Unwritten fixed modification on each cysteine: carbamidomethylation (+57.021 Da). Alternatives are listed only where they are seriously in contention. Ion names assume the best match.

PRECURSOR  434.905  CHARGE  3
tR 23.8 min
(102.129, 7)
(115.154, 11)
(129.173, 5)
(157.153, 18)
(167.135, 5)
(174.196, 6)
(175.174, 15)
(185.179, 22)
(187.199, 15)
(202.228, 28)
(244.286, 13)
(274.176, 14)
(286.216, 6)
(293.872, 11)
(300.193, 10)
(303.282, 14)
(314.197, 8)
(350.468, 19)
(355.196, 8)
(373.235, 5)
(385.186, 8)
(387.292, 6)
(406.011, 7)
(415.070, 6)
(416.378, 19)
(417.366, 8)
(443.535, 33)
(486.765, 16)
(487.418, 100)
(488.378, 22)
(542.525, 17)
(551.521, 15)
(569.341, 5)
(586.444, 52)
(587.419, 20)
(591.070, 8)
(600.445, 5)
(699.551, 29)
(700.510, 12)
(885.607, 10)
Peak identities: none made
Suggested sequence: SNESGELVAIKR
Confidence: 0.60
Lower-ranked matches: anything else [0.40]
Neutral mass: 1301.693 Da

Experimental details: Conditions of this sample: run type: standard. Spectra were acquired by HCD fragmentation. Sample: chemically synthesised peptides.